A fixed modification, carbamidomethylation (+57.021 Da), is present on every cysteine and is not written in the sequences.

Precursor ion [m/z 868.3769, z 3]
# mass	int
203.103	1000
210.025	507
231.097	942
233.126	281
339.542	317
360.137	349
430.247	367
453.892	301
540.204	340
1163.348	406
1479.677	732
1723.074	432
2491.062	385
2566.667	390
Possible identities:
1. TEEAEQAMYAPYYDNPYHPWK: 60%
2. none of these: 40%
Observed mass: 2602.109 Da
Peak assignments: 430.247 y3 | 1479.677 y11 | 231.097 b2 | 360.137 b3 | 203.103 a2

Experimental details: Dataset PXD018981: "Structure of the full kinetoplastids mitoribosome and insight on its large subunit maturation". Species listed for the study: Leishmania tarentolae and Trypanosoma cruzi cruzi. The protease used was trypsin. Analysis was carried out on Q Exactive.